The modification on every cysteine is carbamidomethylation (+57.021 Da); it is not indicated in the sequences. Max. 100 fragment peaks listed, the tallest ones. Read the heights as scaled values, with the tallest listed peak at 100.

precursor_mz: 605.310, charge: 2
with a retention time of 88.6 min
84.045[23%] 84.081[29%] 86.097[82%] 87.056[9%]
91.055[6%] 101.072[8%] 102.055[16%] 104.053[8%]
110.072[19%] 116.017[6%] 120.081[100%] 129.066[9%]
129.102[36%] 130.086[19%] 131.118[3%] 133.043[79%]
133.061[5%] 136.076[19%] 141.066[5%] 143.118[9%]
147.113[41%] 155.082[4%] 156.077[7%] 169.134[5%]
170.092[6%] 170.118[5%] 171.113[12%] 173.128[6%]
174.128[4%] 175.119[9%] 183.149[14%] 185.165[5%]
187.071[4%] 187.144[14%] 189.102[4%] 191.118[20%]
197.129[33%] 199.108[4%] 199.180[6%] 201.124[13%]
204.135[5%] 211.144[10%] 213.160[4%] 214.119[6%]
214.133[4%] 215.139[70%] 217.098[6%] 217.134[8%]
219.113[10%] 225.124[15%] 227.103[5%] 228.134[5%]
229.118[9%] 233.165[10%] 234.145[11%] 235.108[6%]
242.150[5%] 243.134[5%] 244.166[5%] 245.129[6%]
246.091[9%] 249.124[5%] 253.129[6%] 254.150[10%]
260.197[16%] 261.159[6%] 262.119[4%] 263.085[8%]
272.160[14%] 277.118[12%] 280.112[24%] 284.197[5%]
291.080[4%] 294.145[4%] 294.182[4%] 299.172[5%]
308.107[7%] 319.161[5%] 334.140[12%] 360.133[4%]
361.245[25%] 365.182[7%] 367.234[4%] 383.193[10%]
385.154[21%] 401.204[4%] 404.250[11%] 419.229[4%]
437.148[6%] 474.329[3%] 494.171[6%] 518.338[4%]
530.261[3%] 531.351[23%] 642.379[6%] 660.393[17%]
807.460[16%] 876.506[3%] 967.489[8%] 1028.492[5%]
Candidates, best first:
* ELCFEGITLK, confident, 99%
Modified residues: only the fixed ones | Elemental formula: C54H88N12O17S | Backbone bonds with an ion: 8 of 9 | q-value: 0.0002 | Neutral mass: 1208.605 Da
Peak labels:
84.045 imm(E-H2O)
84.081 imm(K-NH3)
86.097 imm(L/I)
102.055 a(1)
120.081 imm(F)
129.102 y(1)-H2O
130.086 y(1)-NH3
133.043 imm(C(cam))
147.113 y(1)
215.139 a(2)
225.124 b(2)-H2O
243.134 b(2)
254.150 int(GIT-H2O)
260.197 y(2)
272.160 int(GIT)
334.140 int(FEG)
361.245 y(3)
385.154 b(3)-H2O
401.204 int(EGIT)
437.148 int(CFE)
474.329 y(4)
494.171 int(CFEG)
531.351 y(5)
642.379 y(6)-H2O
660.393 y(6)
807.460 y(7)
967.489 y(8)

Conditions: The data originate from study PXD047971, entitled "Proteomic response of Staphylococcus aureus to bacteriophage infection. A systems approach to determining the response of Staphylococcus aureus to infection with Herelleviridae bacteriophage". The sample originates from Staphylococcus aureus. Sample conditions: strain: SA191REV (sequence type 239); material: cells; medium: LB. The peptides come from proteins digested with trypsin. Instrument = Q Exactive HF.